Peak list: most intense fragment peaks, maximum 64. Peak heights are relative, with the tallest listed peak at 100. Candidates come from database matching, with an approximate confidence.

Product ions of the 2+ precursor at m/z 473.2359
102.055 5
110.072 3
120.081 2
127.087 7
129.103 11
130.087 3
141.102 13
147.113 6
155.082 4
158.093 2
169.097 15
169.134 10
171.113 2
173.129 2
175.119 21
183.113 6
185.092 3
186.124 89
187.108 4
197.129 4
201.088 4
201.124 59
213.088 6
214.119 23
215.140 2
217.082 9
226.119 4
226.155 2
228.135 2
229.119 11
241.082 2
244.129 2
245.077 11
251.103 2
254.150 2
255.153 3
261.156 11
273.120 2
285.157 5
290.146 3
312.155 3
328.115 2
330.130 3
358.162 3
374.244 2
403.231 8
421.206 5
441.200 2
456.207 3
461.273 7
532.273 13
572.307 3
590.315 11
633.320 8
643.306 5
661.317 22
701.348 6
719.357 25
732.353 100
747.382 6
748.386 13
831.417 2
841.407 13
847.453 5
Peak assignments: 175.119 -> y1 | 290.146 -> y2 | 403.231 -> y3 | 532.273 -> y4 | 661.317 -> y5 | 732.353 -> y6 | 831.417 -> y7 | 214.119 -> b2 | 285.157 -> b3 | 158.093 -> y1-NH3 | 273.120 -> y2-NH3 | 643.306 -> y5-H2O | 186.124 -> a2 | 171.113 -> internal VA | 201.088 -> internal AE | 201.124 -> internal LD-CO | 229.119 -> internal LD | 330.130 -> internal AEE | 358.162 -> internal ELD | 102.055 -> immonium E
Possible sequences:
1. NVAEELDR - very strong, 99%
Mods: none
Chemical formula: C38H64N12O16
Precursor error: +1.0 ppm
Observed mass: 944.457 Da
Residues whose order the peaks leave open: none

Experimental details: The sample: organism: Gallus gallus; fraction: high-pH fraction 7. The proteins had been digested by trypsin. How were the spectra acquired? On Q Exactive, using HCD.